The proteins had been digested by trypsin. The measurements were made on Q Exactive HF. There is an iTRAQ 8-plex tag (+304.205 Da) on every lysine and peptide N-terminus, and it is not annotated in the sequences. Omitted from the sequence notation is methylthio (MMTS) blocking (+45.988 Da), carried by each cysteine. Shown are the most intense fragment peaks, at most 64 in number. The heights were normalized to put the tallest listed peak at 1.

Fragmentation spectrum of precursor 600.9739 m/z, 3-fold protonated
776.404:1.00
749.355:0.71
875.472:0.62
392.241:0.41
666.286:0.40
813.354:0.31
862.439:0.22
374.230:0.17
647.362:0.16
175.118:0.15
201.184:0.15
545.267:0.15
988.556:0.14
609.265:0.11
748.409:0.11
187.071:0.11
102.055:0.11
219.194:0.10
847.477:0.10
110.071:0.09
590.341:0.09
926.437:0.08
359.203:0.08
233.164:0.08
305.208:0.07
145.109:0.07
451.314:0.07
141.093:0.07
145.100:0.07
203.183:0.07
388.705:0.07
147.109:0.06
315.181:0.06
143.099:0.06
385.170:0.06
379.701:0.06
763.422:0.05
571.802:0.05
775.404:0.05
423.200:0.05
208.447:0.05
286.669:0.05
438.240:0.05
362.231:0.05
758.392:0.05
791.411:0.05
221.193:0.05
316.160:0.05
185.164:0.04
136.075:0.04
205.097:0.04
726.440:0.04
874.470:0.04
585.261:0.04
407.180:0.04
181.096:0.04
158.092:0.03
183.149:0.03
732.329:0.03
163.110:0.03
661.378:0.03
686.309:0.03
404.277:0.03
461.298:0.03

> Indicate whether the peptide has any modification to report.
Yes, namely oxidation on M13.

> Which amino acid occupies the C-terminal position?
Arginine [R].

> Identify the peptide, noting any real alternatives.
- SPTGEVIFGGETM[Oxidation]R [99%]

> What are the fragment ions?
immonium E = 102.055; y(1)-NH3 = 158.092; y(1) = 175.118; int(GE) = 187.071; int(FG) = 205.097; y(3)-CH4SO = 359.203; int(PTGE) = 385.170; b(1) = 392.241; y(7)++ = 407.180; y(3) = 423.200; a(2) = 461.298; y(5)-CH4SO = 545.267; b(3) = 590.341; y(5) = 609.265; b(4) = 647.362; y(6) = 666.286; a(5) = 748.409; y(7)-CH4SO = 749.355; b(5)-H2O = 758.392; b(5) = 776.404; y(7) = 813.354; a(6) = 847.477; y(8)-CH4SO = 862.439; b(6) = 875.472; y(8) = 926.437; b(7) = 988.556